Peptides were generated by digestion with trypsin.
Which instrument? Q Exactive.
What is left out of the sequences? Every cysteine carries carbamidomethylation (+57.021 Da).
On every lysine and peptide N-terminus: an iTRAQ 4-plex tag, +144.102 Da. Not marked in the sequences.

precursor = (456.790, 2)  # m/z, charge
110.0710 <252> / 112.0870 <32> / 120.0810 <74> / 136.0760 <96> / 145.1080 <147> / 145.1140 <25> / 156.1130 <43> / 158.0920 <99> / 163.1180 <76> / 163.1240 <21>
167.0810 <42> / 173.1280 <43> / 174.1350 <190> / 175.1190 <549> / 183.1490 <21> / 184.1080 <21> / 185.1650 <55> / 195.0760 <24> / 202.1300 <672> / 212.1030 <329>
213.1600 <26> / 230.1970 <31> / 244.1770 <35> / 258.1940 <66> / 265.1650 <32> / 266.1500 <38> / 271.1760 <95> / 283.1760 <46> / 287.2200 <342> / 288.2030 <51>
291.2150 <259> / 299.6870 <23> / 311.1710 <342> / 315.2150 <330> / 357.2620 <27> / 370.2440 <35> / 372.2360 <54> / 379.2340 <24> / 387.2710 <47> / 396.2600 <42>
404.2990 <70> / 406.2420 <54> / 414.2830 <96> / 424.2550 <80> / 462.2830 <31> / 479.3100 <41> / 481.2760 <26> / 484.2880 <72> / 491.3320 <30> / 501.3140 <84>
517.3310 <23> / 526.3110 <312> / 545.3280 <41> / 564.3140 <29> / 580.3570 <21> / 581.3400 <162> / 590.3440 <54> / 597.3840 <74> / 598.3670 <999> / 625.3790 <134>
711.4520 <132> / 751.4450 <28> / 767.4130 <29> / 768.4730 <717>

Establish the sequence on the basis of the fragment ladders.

The 2+ precursor at m/z 456.790 corresponds to a neutral mass of 911.565 Da.

y ions: C-terminus first, starting mass water plus a proton (19.018):
y1 175.1190: +156.1012 = R
y2 288.2030: +113.0840 = L/I
y3 387.2710: +99.0680 = V
y4 501.3140: +114.0430 = N
y5 598.3670: +97.0530 = P
y6 711.4520: +113.0850 = L/I
Intact peptide (MH+) less the final y ion: 201.12 = G with the terminal +144.10

The b-ion series, read from the N-terminus, with a start of 1.007 (one proton):
b1 202.1300: +201.1227 = G with the terminal +144.10
b2 315.2150: +113.0850 = L/I
b4 526.3110: +211.0960 = possibly N + P (order not shown)
b5 625.3790: +99.0680 = V
Whole peptide (MH+, less water) minus the last b ion: 269.18 = possibly L/I + R (order not shown)

The matched peptide is GIPNVLR, calculated mass 911.567 Da. The mass differences alone cannot distinguish L from I.

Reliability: very high, 99%
Annotation: 112.0870 -> immonium R-NH3, 145.1080 -> cleaved tag, 158.0920 -> y1-NH3, 174.1350 -> a1, 175.1190 -> y1, 184.1080 -> internal PN-CO, 185.1650 -> internal VL-CO, 202.1300 -> b1, 212.1030 -> internal PN, 213.1600 -> internal VL, 271.1760 -> y2-NH3, 287.2200 -> a2, 288.2030 -> y2, 299.6870 -> y5 2+, 311.1710 -> internal PNV, 315.2150 -> b2, 370.2440 -> y3-NH3, 387.2710 -> y3, 424.2550 -> internal IPNV, 484.2880 -> y4-NH3, 501.3140 -> y4, 526.3110 -> b4, 581.3400 -> y5-NH3, 597.3840 -> a5, 598.3670 -> y5, 625.3790 -> b5, 711.4520 -> y6